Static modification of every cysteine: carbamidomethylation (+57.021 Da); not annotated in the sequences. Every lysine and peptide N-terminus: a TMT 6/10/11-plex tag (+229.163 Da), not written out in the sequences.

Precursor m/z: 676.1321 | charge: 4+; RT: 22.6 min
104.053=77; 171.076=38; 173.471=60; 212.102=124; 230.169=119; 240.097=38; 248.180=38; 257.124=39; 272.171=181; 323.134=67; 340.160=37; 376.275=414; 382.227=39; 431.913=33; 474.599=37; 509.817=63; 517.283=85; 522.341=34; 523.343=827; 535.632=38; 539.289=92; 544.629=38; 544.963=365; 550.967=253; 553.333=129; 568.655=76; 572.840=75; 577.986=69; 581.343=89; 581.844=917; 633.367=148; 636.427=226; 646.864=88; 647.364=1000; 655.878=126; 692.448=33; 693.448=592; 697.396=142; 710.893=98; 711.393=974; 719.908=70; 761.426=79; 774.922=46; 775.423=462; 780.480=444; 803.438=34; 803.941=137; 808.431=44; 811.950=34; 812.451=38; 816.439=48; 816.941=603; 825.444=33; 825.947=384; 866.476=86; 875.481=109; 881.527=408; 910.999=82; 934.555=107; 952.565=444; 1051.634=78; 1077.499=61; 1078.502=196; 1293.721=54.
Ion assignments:
647.364,b9^2
711.393,b10^2
581.844,b8^2
523.343,y2
816.941,b12-H2O^2
693.448,y4
775.423,b11^2
952.565,y7
780.480,y5
376.275,y1
881.527,y6
825.947,b12^2
636.427,y3
553.333,b7^2
230.169,tag ion
875.481,b13^2
934.555,y7-H2O
866.476,b13-H2O^2
910.999,b14^2
1051.634,y8
104.053,immonium M
572.840,b8-H2O^2
509.817,b6^2
1293.721,b9
382.227,y5-NH3^2
257.124,int(QQ)
Best candidate: KGVSSTSGMQQTVATSGLFK - 0.99
PTMs: only the fixed ones
Formula: C109[13C]12H204N27[15N]3O36S
Monoisotopic mass: 2700.5089 Da
Error: -3.5 ppm
Bond coverage: 14 of 19
Protein's organism: Chaetomium thermophilum
Neutral mass: 2700.499 Da

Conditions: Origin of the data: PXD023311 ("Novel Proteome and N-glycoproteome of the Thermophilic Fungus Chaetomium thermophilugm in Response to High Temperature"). The origin of the sample is Thermochaetoides thermophila. Sample conditions: strain: CGMCC 3.17990; material: mycelium; medium: CCM medium; time: 3 days growth; temperature: 30, 50 and 55 °C mixed in one TMT set; fraction: 14. The digesting enzyme was trypsin. Instrument: Q Exactive Plus, HCD.